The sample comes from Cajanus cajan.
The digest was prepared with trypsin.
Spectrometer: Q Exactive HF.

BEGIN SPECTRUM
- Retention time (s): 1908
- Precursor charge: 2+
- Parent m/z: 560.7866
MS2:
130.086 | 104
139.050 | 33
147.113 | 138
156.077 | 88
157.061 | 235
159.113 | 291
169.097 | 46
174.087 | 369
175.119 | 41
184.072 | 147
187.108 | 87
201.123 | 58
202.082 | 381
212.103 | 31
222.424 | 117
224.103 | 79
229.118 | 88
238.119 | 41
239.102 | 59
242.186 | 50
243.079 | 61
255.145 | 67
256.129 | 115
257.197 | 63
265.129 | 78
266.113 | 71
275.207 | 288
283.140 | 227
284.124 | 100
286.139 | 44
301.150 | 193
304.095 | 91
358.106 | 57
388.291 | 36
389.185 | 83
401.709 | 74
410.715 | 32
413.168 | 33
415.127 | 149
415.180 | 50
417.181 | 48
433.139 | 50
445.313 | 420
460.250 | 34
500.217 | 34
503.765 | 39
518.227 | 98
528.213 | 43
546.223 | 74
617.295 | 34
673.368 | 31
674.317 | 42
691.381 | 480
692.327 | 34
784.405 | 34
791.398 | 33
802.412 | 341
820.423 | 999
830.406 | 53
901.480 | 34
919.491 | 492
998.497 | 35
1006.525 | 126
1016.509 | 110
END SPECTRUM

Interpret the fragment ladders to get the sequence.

The neutral mass of the precursor (m/z 560.7866, 2+) is 1119.559 Da.

y series (read from the C-terminus; start 19.018, water plus a proton):
y1 147.113: +128.095 = K
y2 275.207: +128.094 = K
y3 388.291: +113.084 = L/I
y4 445.313: +57.022 = G
y6 691.381: +246.068 = possibly D + M
y7 820.423: +129.042 = E
y8 919.491: +99.068 = V
y9 1006.525: +87.034 = S
From the end of the y ladder to the whole peptide (MH+): 114.04 = N

b-ion ladder, read starting at the N-terminus, from a single proton (1.007):
b2 202.082: +201.075 = possibly N + S
b3 301.150: +99.068 = V

Putting the steps together: NSVE[gap 246.068]GLKK. This is not a full sequence. Leu and Ile weigh the same, so both are written L.

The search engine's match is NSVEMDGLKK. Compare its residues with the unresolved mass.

The gap of 246.068 is MD, calculated 246.067.
The whole peptide comes to 1119.559 Da, against 1119.559 measured.

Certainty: 0.99
Ions assigned: {"y1 +K": 147.113, "y2 +K": 275.207, "y3 +L": 388.291, "y4 +G": 445.313, "y6 +MD": 691.381, "y7 +E": 820.423, "y7++": 410.715, "y8 +V": 919.491, "y8++": 460.250, "y9 +S": 1006.525, "y9++": 503.765, "b2 +NS": 202.082, "b3 +V": 301.150, "y1-NH3": 130.086, "y2-H2O": 257.197, "y6-H2O": 673.368, "y7-H2O": 802.412, "y7-H2O++": 401.709, "y8-H2O": 901.480, "b2-H2O": 184.072, "b3-H2O": 283.140, "b3-NH3": 284.124, "b4-NH3": 413.168, "a2": 174.087, "int SV-CO": 159.113, "int SV-H2O": 169.097, "int SV": 187.108, "int VE-CO": 201.123, "int VE": 229.118, "int LK": 242.186, "int DGL": 286.139, "int MDG": 304.095, "int MDGL": 417.181, "int EMDG": 433.139}